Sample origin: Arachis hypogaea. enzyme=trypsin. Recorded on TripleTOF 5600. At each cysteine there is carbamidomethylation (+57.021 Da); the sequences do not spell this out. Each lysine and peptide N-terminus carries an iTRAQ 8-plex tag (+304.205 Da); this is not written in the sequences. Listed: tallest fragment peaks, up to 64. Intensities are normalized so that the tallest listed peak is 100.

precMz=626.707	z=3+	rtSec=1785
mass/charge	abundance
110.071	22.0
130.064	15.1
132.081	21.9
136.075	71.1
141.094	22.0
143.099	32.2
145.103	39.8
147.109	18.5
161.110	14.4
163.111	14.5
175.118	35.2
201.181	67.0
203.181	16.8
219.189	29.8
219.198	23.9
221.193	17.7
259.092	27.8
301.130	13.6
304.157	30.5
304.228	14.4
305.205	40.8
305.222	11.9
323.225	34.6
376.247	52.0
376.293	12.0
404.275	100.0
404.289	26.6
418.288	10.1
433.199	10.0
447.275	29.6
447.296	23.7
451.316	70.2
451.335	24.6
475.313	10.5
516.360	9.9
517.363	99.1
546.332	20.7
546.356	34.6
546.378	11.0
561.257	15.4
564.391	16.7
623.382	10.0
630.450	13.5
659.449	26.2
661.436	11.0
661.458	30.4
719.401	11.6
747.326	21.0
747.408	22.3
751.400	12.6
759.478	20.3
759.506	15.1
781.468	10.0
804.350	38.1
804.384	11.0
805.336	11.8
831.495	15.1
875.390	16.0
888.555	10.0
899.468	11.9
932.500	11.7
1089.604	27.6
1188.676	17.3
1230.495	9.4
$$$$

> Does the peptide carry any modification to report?
No.

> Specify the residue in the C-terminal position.
Lysine (K)

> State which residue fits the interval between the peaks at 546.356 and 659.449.
gap=113.093; residue=leucine or isoleucine (L/I); residue mass=113.084

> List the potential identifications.
AAVIGDTIGDPLK 0.99

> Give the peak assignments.
b1: 376.25
y1: 451.32
b3: 546.36
y2: 564.39
b4: 659.45
y3: 661.46
b6: 831.50

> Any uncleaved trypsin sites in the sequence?
The peptide contains none.

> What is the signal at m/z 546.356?
At m/z 546.356 the ion is b3, which denotes the first 3 residues (AAV), charge 1+.